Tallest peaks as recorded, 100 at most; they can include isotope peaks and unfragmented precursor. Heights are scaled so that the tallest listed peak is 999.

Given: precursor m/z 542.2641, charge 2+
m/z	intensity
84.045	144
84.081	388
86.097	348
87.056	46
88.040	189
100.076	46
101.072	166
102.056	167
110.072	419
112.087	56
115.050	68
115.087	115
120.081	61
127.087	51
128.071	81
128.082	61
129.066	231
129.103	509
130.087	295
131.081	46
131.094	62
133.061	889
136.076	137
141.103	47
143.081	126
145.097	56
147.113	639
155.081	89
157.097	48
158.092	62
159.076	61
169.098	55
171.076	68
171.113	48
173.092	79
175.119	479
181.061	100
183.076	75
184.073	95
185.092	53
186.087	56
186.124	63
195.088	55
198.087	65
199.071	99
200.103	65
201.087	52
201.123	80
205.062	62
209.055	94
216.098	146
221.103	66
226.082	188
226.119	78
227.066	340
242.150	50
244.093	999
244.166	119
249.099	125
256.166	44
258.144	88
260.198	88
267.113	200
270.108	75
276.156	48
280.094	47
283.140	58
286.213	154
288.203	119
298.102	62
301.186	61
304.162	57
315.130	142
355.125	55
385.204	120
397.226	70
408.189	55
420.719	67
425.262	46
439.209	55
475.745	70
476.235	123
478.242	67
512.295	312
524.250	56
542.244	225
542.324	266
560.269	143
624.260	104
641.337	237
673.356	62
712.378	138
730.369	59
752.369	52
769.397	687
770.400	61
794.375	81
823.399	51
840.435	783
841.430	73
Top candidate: DQAGAESHLR - confident
Modifications: none; Molecular formula: C43H70N16O17; Monoisotopic mass: 1082.5105 Da; Matched intensity: 49%; Bond coverage: 8 of 9; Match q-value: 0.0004; Observed mass: 1082.514 Da
Marked peaks:
  84.045 imm. E-H2O
  86.097 imm. L/I
  88.040 a1
  101.072 imm. Q
  102.056 imm. E
  110.072 imm. H
  112.087 imm. R-NH3
  129.066 AG internal
  158.092 y1-NH3
  173.092 AE-CO internal
  175.119 y1
  183.076 AE-H2O internal
  200.103 QA internal
  201.087 AE internal
  216.098 a2
  226.082 b2-H2O
  227.066 b2-NH3
  244.093 b2
  288.203 y2
  298.102 b3-NH3
  315.130 b3
  355.125 b4-NH3
  385.204 y7++
  420.719 y8++
  425.262 y3
  475.745 y9-H2O++
  476.235 y9-NH3++
  512.295 y4
  641.337 y5
  712.378 y6
  752.369 y7-NH3
  769.397 y7
  770.400 y7 13C
  823.399 y8-NH3
  840.435 y8

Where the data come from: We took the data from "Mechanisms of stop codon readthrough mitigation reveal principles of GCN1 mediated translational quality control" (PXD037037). The study covers Caenorhabditis elegans and Homo sapiens. Proteolysis was carried out with trypsin. Setup: Q Exactive HF, HCD.